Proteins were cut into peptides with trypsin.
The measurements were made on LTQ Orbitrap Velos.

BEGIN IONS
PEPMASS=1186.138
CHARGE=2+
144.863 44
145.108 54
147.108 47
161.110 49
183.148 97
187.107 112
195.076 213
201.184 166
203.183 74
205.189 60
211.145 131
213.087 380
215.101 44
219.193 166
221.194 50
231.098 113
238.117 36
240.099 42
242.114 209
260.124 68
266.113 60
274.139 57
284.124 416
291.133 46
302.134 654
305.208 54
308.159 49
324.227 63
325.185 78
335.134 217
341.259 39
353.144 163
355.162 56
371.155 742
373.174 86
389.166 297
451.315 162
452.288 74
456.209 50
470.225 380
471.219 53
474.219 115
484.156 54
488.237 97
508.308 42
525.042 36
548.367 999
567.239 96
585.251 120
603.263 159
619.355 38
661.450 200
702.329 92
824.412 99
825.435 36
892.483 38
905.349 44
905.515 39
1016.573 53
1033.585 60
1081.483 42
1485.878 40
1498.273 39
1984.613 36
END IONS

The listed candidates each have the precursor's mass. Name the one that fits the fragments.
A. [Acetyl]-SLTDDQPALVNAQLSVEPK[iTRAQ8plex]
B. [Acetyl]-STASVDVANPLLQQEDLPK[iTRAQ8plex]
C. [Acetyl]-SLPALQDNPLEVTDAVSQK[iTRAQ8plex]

[Acetyl]-STASVDVANPLLQQEDLPK[iTRAQ8plex], candidate B.

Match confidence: confident
What each peak is: y1+ +K[iTRAQ8plex] (451.32) | y2+ +P (548.37) | y3+ +L (661.45) | y5+ +ED (905.52) | y6+ +Q (1033.59) | b2+ +[Acetyl]-ST (231.10) | b3+ +A (302.13) | b4+ +S (389.17) | b5+ +V (488.24) | b6+ +D (603.26) | b7+ +V (702.33) | y6-NH3+ (1016.57) | b2-H2O+ (213.09) | b3-H2O+ (284.12) | b4-H2O+ (371.16) | b5-H2O+ (470.23) | b6-H2O+ (585.25) | a3+ (274.14) | internal-PL-CO (183.15) | internal-SV (187.11) | internal-PL (211.15) | internal-VD (215.10) | internal-TAS-H2O (242.11) | internal-TAS (260.12) | internal-PLL (324.23) | internal-NPL (325.19) | internal-ASVD (373.17) | internal-PLLQ (452.29)